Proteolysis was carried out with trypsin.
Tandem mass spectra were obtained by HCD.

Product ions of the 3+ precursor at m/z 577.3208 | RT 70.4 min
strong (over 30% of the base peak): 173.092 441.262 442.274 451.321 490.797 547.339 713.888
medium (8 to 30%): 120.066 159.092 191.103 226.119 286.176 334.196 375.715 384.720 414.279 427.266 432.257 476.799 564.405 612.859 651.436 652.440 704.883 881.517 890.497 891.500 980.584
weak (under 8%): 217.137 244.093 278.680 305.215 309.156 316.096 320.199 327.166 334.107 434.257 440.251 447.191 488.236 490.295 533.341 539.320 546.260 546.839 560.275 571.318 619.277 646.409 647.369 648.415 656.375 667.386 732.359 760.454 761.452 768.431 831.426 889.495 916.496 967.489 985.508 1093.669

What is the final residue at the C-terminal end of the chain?
That is threonine (T).

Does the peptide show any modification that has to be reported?
Yes, the peptide is modified: a TMTpro tag on the N-terminus.

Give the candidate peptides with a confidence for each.
(+304.21)-HPQTIVLMSDLAT - confident, 99%

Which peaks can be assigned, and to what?
120.066: y1+, 191.103: y2+, 442.274: b1+, 667.386: b3+, 334.196: b3++, 768.431: b4+, 384.720: b4++, 881.517: b5+, 441.262: b5++, 980.584: b6+, 490.797: b6++, 1093.669: b7+, 547.339: b7++, 612.859: b8++, 656.375: b9++, 713.888: b10++, 173.092: y2-H2O+, 286.176: y3-H2O+, 488.236: y5-H2O+, 619.277: y6-H2O+, 732.359: y7-H2O+, 831.426: y8-H2O+, 375.715: b4-H2O++, 432.257: b5-H2O++, 647.369: b9-H2O++, 704.883: b10-H2O++, 414.279: a1+, 571.318: precursor-H2O+++, 226.119: int(PQ), 309.156: int(PQT-H2O), 316.096: int(MSD-H2O), 327.166: int(PQT), 334.107: int(MSD), 440.251: int(PQTI), 447.191: int(LMSD), 539.320: int(PQTIV), 305.215: whole tag